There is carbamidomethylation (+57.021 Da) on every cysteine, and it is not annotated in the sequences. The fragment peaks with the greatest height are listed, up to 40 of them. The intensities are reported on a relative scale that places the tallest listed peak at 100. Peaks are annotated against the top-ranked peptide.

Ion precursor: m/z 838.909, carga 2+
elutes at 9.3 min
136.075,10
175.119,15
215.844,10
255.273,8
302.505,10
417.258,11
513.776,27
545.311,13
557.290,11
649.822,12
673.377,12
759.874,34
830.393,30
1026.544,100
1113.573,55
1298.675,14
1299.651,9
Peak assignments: 175.119 (y(1)); 417.258 (y(3)); 545.311 (y(4)); 673.377 (y(5)); 1026.544 (y(8)); 513.776 (y(8)^2); 1113.573 (y(9)); 557.290 (y(9)^2); 1298.675 (y(11)); 649.822 (y(11)^2); 759.874 (y(13)^2); 830.393 (p-NH3^2); 136.075 (immonium Y)
Peptide candidates: {"SAGYGQSPQQQQNKR": "99%"}
Formula: C68H109N25O25
Bond coverage: 8 of 14
Species: Nasonia vitripennis

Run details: The material is from Nasonia vitripennis. Peptides were generated by digestion with trypsin. Note that the instrument was Q Exactive HF.